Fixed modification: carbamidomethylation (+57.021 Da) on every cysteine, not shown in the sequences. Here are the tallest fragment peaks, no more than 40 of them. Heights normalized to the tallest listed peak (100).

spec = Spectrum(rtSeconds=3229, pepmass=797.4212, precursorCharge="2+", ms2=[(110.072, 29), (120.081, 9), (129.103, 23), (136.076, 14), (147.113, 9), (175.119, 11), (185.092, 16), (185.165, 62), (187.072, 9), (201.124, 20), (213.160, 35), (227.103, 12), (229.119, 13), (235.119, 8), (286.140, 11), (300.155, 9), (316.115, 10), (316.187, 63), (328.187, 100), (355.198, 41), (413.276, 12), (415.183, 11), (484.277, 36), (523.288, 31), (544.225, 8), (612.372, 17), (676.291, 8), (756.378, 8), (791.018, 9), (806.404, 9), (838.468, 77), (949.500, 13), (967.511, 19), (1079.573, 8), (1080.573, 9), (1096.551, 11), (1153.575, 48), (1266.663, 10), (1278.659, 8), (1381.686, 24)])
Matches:
- IVDLGEEPEKPAPSL (near certain)
Molecular formula: C71H116N16O25
Peak annotations: y3 (316.187) | y5 (484.277) | y6 (612.372) | y8 (838.468) | y9 (967.511) | y10 (1096.551) | y11 (1153.575) | y12 (1266.663) | y13 (1381.686) | b2 (213.160) | b3 (328.187) | b7 (756.378) | b12 (1278.659) | y2-H2O (201.124) | y9-H2O (949.500) | a2 (185.165) | internal PS (185.092) | internal GE (187.072) | internal EP (227.103) | internal DL (229.119) | internal DLG (286.140) | internal LGE (300.155) | internal GEE (316.115) | internal PEK (355.198) | internal DLGE (415.183) | internal PEKPA (523.288)

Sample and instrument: Source species: Homo sapiens. Recorded for this sample: material: bladder tissue; method: LC-MS/MS, Q Exactive HF. Ion dissociation was performed by HCD.